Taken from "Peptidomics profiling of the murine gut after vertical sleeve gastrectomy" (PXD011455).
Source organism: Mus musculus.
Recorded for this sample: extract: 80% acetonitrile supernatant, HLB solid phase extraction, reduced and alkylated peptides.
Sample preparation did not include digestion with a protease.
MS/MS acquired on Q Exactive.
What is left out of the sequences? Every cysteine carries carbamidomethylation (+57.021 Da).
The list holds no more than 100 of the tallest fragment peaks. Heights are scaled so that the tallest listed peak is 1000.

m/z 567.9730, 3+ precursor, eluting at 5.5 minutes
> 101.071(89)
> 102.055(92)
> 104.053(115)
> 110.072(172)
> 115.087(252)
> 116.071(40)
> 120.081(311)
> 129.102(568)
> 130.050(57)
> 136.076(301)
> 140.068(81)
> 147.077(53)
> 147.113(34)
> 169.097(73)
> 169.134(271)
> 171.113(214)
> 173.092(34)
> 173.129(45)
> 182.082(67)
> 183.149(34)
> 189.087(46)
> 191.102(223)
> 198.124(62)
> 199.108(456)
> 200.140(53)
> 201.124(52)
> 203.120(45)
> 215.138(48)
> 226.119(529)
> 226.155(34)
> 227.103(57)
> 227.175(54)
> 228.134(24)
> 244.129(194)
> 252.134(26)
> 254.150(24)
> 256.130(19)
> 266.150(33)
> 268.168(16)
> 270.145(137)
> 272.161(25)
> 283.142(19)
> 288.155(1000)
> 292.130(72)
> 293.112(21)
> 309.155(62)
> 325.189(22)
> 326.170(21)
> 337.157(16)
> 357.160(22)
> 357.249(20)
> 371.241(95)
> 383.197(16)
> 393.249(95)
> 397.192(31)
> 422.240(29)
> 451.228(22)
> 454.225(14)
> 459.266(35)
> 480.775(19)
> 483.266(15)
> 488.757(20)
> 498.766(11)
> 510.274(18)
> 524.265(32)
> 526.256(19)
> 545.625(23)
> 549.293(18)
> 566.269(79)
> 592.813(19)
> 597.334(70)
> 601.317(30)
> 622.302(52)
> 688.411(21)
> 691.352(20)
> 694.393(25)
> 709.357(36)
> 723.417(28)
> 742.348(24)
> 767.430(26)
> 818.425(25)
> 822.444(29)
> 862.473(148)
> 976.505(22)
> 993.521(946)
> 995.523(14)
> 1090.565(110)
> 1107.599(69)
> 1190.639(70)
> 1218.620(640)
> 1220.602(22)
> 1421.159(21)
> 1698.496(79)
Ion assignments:
y2 +TA	191.10
y3 +P	288.16
b4	371.24
b6 +PE	597.33
b7 +P	694.39
b9 +PA	862.47
b10 +M	993.52
b11 +P	1090.57
b12 +Q	1218.62
y2-H2O	173.09
y3-H2O	270.15
b2-NH3	169.10
b3-NH3	226.12
b10-NH3	976.51
b10-NH3²⁺	488.76
b12-NH3²⁺	601.32
a12	1190.64
int. PT-CO	171.11
int. PT	199.11
int. KP	226.16
int. PE	227.10
int. PPA	266.15
int. QPV	325.19
int. MPQ	357.16
int. PPAM	397.19
int. PQPV	422.24
int. PPAMPQ	622.30
immonium Q	101.07
immonium E	102.06
immonium M	104.05
Candidate sequences:
  KGGKPEPPAMPQPVPTA (99%)
Mods: none
Elemental formula: C76H124N20O22S
Calculated mass: 1700.8920 Da
Precursor error: +3.0 ppm
Share of listed intensity explained: 57%
Backbone bonds with an ion: 9 of 16
From protein: Small ribosomal subunit protein uS3 (Rps3, P62908)
Position in protein: 227-243
Taxon: Mus musculus
Stretches of unproven order: K1-K4, P5-E6, P8-A9, P13-V14, T16-A17